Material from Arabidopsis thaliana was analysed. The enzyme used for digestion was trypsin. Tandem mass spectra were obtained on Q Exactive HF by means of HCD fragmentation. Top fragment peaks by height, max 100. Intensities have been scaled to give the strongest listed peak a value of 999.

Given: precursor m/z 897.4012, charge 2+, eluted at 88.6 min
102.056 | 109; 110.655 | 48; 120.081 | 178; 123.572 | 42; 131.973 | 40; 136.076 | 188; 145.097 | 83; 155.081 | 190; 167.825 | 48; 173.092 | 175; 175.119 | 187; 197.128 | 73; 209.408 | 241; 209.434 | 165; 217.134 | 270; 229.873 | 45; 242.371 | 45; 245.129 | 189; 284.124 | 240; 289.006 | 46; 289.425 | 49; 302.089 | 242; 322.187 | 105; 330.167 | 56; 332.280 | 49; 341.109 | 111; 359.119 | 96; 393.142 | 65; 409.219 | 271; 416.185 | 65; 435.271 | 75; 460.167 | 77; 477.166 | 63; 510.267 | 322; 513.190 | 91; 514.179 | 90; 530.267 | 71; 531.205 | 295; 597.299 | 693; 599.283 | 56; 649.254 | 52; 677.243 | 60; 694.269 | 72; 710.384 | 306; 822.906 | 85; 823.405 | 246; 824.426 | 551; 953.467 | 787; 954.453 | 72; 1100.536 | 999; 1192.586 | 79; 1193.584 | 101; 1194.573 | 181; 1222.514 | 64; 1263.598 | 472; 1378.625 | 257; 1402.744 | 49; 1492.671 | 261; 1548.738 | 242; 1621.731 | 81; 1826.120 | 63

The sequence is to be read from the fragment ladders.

The precursor sits at m/z 897.4012 with charge 2+, so the neutral mass is 1792.788 Da.

y ions in order from the C-terminus, measured from water plus a proton (19.018):
y1 175.119: +156.101 = R
y2 322.187: +147.068 = F
y3 409.219: +87.032 = S
y4 510.267: +101.048 = T
y5 597.299: +87.032 = S
y6 710.384: +113.085 = L/I
y7 824.426: +114.042 = N
y8 953.467: +129.041 = E
y9 1100.536: +147.069 = F
y10 1263.598: +163.062 = Y
y11 1378.625: +115.027 = D
y12 1492.671: +114.046 = N
Remainder from the last y ion to MH+: 301.12 = perhaps D + W (order unknown)

b series read N-terminus first; origin at a proton (1.007):
b2 173.092: +172.085 = perhaps A + T (order unknown)
b 531.205: +358.113 = residues left unassigned
b 694.269: +163.064 = Y

b 173.092 plus y 1492.671 differs from the neutral mass plus two protons by 129.04 = E

So far the sequence reads {172.085}ENDYFENLSTSFR, with masses in place of the unread parts. Read L as L or I.

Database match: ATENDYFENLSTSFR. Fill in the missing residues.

172.085: AT, 172.085 by calculation
The whole peptide comes to 1792.790 Da, against 1792.788 measured.

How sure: near certain
Explained peaks:
y1 +R: 175.119
y2 +F: 322.187
y3 +S: 409.219
y4 +T: 510.267
y5 +S: 597.299
y6 +L: 710.384
y7 +N: 824.426
y8 +E: 953.467
y9 +F: 1100.536
y10 +Y: 1263.598
y11 +D: 1378.625
y12 +N: 1492.671
b2 +AT: 173.092
b5 +END: 531.205
b6 +Y: 694.269
b2-H2O: 155.081
b3-H2O: 284.124
b5-H2O: 513.190
b5-NH3: 514.179
b6-NH3: 677.243
a2: 145.097
internal END-H2O: 341.109
internal END: 359.119
internal NDY: 393.142
internal TEND: 460.167
imm. E: 102.056
imm. F: 120.081
imm. Y: 136.076